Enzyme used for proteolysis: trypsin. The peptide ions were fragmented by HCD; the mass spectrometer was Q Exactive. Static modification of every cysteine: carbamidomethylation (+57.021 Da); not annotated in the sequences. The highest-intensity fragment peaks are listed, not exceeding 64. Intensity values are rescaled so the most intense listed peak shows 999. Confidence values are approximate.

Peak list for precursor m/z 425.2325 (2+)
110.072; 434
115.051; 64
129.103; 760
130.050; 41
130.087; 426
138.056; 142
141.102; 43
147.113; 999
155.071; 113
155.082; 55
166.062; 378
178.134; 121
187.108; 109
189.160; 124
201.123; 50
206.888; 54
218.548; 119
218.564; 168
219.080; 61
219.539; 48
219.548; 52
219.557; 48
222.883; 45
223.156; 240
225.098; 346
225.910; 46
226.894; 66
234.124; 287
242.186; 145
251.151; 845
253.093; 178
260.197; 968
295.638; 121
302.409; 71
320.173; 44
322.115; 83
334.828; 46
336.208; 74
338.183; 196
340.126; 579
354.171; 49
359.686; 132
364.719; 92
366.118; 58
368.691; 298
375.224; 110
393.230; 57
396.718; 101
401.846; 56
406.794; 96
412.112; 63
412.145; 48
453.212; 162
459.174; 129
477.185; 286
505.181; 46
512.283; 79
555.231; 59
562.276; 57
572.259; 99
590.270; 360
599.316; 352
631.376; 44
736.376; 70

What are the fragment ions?
110.072 Imm-H; 129.103 y1-H2O; 130.087 y1-NH3; 147.113 y1; 223.156 a2; 225.098 internal HS; 242.186 y2-H2O; 251.151 b2; 253.093 internal HD; 260.197 y2; 295.638 b5++; 320.173 b3-H2O; 322.115 internal SHD-H2O; 338.183 b3; 340.126 internal SHD; 359.686 y6-H2O++; 368.691 y6++; 375.224 y3; 453.212 internal SHDI; 477.185 internal HSHD; 512.283 y4; 562.276 a5; 572.259 b5-H2O; 590.270 b5; 599.316 y5; 736.376 y6

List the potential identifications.
LHSHDIK
Assignment confidence: confident

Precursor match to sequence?
Theoretical m/z 425.2325; mass error 0.0 ppm.

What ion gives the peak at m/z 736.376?
The signal at m/z 736.376 corresponds to y6, namely the last 6 residues (HSHDIK), charge 1+.

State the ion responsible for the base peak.
The peak at m/z 147.113 is the ion y1, which here means the last residue (K), charge 1+.

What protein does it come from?
Stromal cell-derived factor 2-like protein 1 (SDF2L1, Q9HCN8), residues 53 to 59.